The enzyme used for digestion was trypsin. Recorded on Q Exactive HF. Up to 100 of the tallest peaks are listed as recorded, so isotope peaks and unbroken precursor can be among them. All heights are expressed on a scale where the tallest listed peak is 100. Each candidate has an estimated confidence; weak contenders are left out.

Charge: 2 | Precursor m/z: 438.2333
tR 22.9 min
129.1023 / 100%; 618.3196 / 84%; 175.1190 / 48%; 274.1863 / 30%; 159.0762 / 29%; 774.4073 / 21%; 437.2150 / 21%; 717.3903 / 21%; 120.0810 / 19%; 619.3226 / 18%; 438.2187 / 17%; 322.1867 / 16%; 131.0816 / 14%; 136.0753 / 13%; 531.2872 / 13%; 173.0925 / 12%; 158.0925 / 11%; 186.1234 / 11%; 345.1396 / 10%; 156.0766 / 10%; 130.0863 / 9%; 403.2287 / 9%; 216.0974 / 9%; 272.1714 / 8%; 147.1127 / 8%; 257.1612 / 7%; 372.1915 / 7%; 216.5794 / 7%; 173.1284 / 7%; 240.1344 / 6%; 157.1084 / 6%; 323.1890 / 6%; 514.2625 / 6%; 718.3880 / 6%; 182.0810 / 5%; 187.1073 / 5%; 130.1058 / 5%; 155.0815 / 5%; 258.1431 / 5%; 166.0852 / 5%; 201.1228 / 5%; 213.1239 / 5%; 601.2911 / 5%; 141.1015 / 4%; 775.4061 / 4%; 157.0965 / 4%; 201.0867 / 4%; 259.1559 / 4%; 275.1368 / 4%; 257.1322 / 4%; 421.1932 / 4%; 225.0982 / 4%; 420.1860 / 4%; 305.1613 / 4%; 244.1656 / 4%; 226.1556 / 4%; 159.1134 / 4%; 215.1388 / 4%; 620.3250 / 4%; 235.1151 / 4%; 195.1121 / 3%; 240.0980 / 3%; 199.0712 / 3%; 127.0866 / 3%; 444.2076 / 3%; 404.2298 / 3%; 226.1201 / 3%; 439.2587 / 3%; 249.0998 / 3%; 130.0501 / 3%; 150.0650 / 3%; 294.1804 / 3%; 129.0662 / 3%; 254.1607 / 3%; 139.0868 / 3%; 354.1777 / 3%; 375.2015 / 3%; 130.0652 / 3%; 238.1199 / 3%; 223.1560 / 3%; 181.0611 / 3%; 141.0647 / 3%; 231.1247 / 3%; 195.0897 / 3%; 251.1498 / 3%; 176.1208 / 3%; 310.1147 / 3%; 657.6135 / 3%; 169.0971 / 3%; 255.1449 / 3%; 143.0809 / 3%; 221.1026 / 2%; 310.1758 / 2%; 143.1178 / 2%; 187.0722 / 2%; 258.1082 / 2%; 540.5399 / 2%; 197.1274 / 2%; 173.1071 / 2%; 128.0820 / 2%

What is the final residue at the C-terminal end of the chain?
Arginine [R].

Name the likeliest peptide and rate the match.
TGVSQEVR, probability 0.99

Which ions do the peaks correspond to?
175.12 y_1, 274.19 y_2, 403.23 y_3, 531.29 y_4, 618.32 y_5, 717.39 y_6, 774.41 y_7, 159.08 b_2, 258.14 b_3, 157.11 y_1-H2O, 158.09 y_1-NH3, 257.16 y_2-NH3, 514.26 y_4-NH3, 601.29 y_5-NH3, 141.06 b_2-H2O, 240.13 b_3-H2O, 131.08 a_2, 129.10 int GV-CO, 157.10 int GV, 159.11 int VS-CO, 169.10 int VS-H2O, 187.11 int VS, 216.10 int SQ, 240.10 int QE-H2O, 258.11 int QE, 345.14 int SQE, 444.21 int VSQE, 176.12 y_1 M+1, 404.23 y_3 M+1, 619.32 y_5 M+1, 620.33 y_5 M+2, 718.39 y_6 M+1, 775.41 y_7 M+1